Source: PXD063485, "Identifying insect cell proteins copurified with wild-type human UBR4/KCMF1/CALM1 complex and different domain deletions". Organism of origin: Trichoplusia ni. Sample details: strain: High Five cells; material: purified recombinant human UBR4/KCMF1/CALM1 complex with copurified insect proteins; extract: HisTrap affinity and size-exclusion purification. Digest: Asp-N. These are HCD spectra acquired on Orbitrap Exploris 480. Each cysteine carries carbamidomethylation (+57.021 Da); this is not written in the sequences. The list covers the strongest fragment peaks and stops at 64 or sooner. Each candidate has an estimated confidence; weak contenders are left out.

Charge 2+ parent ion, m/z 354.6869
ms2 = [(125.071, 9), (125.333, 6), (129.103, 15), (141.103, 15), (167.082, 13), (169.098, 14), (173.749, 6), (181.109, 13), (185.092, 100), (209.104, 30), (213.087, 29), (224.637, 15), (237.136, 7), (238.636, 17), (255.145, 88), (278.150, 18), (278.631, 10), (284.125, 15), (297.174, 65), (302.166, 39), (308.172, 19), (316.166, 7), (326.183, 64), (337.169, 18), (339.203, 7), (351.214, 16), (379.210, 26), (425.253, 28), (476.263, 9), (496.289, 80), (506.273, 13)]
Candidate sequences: {"DPAVAHV": 0.99}
Mods: none
Chemical formula: C31H49N9O10
Theoretical neutral mass: 707.3602 Da
Intensity explained: 75%
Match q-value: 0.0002
Precursor neutral mass: 707.359 Da
Assigned peaks: 141.10 = internal PA-28, 169.10 = internal PA, 181.11 = internal AH-28, 185.09 = a2, 209.10 = internal AH, 213.09 = b2, 237.14 = y2-18, 255.15 = y2, 284.13 = b3, 297.17 = y6^2, 308.17 = y3-18, 326.18 = y3, 339.20 = internal PAVA, 379.21 = internal AVAH, 425.25 = y4, 476.26 = internal PAVAH, 496.29 = y5